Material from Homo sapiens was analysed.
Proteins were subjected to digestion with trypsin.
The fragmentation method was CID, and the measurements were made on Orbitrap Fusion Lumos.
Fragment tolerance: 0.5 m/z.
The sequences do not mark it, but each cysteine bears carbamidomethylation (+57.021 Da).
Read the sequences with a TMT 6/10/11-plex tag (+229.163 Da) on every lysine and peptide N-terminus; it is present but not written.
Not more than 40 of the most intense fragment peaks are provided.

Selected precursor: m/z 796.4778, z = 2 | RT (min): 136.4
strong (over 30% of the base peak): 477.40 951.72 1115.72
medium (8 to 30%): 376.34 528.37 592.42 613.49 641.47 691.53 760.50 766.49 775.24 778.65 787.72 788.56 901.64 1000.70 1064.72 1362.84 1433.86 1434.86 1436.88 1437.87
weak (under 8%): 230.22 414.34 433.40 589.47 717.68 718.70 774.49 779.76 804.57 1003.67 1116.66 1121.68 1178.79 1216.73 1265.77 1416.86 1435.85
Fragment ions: 376.34 [y1 +K]; 477.40 [y2 +T]; 592.42 [y3 +D]; 691.53 [y4 +V]; 804.57 [y5 +L]; 951.72 [y6 +F]; 1064.72 [y7 +I]; 1178.79 [y8 +N]; 1265.77 [y9 +S]; 414.34 [b2 +PS]; 528.37 [b3 +N]; 641.47 [b4 +I]; 901.64 [b6 +FL]; 1000.70 [b7 +V]; 1115.72 [b8 +D]; 1216.73 [b9 +T]; 613.49 [a4]; 760.50 [a5]; 787.72 [precursor-H2O^2]; 1116.66 [b8 13C]
Best candidate: PSNIFLVDTK
Reliability: 99%
Modifications: only the fixed ones
Formula: C68[13C]8H124N14[15N]2O20
Error: +1.5 ppm
Share of listed intensity explained: 71%
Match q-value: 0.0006
Protein: Interferon-induced, double-stranded RNA-activated protein kinase (EIF2AK2, P19525)
Measured neutral mass: 1590.941 Da
Order not fixed by the main ion series: none